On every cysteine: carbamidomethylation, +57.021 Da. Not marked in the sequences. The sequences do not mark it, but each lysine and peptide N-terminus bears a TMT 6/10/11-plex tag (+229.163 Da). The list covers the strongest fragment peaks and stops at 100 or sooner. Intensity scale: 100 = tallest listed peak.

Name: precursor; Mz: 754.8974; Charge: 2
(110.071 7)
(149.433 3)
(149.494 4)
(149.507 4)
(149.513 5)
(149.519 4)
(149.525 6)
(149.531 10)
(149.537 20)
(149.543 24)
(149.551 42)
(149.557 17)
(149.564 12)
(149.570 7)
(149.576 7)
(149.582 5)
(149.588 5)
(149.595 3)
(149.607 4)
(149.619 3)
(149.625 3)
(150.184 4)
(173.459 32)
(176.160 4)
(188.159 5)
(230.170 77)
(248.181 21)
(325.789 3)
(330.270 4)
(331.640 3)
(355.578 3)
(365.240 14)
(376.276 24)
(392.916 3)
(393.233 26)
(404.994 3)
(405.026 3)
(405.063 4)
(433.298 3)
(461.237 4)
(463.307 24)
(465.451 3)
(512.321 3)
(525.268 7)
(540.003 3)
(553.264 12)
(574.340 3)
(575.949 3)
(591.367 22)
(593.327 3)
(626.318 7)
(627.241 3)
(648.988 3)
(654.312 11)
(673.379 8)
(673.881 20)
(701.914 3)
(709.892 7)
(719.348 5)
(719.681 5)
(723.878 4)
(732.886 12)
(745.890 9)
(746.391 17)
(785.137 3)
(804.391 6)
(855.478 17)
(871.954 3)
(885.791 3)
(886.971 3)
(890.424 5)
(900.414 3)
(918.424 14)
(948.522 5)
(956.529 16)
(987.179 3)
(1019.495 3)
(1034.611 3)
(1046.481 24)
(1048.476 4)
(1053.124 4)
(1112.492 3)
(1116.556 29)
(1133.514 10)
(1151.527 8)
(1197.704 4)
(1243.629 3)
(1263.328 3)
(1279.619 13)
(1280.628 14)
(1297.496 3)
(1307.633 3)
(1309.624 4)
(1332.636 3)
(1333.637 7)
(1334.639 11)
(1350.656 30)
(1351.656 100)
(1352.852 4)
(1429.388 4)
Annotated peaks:
230.170 whole tag
365.240 a1
376.276 y1
393.233 b1
463.307 y2
525.268 a2
553.264 b2
574.340 y3-NH3
591.367 y3
626.318 a3
654.312 b3
745.890 precursor-H2O++
855.478 y5
890.424 a5
900.414 b5-H2O
918.424 b5
956.529 y6
1046.481 b6
1116.556 y7
1133.514 b7
Proposed sequence: YCTTYQSK
Reliability: 99%
Modifications: only the fixed ones | Monoisotopic mass: 1507.7747 Da | Precursor error: +3.7 ppm | Explained intensity: 35% | Bonds covered: 6 of 7 | Taxon: Homo sapiens | Neutral mass: 1507.780 Da | Order not fixed by the main ion series: T4-Y5

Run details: Derived from Homo sapiens. Conditions of this sample: material: sperm from semen; clinical group: normal. The proteins underwent trypsin digestion. Note that the data were acquired on Orbitrap Fusion with HCD fragmentation.